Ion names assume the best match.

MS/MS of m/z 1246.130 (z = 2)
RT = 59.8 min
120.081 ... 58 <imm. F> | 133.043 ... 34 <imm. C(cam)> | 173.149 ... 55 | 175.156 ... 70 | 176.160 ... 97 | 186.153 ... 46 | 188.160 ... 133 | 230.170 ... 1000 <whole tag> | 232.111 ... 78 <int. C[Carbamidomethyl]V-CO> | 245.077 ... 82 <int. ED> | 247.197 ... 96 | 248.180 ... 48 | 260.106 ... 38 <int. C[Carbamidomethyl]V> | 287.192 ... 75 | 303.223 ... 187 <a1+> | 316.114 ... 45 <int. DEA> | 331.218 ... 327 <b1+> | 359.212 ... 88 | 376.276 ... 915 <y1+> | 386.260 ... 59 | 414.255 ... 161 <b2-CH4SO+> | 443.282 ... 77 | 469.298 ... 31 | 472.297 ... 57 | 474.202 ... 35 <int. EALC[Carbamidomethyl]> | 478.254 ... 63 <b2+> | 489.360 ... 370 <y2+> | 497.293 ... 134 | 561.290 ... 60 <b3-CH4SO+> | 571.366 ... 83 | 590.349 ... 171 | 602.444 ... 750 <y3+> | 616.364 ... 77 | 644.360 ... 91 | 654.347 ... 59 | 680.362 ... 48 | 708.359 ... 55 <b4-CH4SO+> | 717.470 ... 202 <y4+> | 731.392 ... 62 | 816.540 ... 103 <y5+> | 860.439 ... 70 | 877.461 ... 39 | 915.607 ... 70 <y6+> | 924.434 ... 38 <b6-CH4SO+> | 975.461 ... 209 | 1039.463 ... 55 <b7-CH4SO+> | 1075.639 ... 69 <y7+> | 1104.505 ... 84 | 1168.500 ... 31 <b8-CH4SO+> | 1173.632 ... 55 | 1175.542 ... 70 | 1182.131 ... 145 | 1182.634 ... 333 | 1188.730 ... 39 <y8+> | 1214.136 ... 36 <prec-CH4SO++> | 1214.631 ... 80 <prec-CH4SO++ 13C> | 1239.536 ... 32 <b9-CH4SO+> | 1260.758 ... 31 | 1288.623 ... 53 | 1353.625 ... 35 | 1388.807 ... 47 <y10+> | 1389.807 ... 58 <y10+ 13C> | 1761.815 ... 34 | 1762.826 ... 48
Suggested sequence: [TMT6plex]-TM[Oxidation]M[Oxidation]FSEDEALC[Carbamidomethyl]VVDLLK[TMT6plex], probability 0.99
Modifications: a TMT 6/10/11-plex tag on the N-terminus, oxidation on M2, oxidation on M3, carbamidomethylation on C11 and a TMT 6/10/11-plex tag on K17
Molecular formula: C102[13C]8H181N21[15N]2O35S3
Share of listed intensity explained: 64%
Bonds covered: 11 of 16
Protein match: Kinectin (Ktn1, Q61595)
Protein positions: 296-312
Measured neutral mass: 2490.245 Da

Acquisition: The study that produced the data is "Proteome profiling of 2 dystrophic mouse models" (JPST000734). Biological source: Mus musculus. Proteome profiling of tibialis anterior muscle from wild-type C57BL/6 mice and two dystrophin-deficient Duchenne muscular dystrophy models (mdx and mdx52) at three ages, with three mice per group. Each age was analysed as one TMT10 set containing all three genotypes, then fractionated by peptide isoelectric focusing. Conditions of this sample: strain: C57BL/6 background; material: tibialis anterior muscle; health: mixed: healthy and Duchenne muscular dystrophy models; time: 16 weeks of age; multiplexed genotypes: wild type, mdx, mdx52 (3 mice each); fraction: IEF fraction 15. The sample was digested using trypsin. The instrument was Q Exactive, and the fragmentation method was HCD.